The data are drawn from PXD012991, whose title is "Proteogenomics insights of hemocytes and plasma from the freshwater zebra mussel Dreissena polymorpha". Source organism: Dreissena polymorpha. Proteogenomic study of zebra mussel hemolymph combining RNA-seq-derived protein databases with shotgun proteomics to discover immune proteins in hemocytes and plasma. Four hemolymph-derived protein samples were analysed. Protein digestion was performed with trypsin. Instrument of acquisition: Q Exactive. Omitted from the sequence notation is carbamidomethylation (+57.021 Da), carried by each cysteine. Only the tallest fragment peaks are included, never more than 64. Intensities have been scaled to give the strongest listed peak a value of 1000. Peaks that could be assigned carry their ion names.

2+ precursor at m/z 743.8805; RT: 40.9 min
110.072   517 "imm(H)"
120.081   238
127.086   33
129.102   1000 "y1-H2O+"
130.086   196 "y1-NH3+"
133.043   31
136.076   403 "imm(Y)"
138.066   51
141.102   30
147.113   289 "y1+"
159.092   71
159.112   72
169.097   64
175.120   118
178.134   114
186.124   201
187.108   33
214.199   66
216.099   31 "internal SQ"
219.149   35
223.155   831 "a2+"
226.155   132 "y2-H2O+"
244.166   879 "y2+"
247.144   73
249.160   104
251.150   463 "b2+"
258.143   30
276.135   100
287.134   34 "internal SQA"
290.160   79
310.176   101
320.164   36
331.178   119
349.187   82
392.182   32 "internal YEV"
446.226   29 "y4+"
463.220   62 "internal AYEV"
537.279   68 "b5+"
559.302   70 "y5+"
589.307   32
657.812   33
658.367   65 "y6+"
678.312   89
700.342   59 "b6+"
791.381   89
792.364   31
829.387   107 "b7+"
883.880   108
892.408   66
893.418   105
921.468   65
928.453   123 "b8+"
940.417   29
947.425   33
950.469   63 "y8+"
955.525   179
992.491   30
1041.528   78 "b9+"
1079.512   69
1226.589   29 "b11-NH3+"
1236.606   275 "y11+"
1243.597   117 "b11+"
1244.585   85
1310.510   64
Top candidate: HISQAYEVLSDPK
ID confidence: 99%
Alternatives: none close
Chemical formula: C66H103N17O22
Monoisotopic mass: 1485.7464 Da
Mass error: +0.1 ppm
Share of listed intensity explained: 67%
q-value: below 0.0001
Protein match: Uncharacterized protein (DPMN_029416, A0A9D4RFG4)
Residues: 47-59
Species: Dreissena polymorpha
Residues whose order the peaks leave open: H1-I2, S3-A5, S10-D11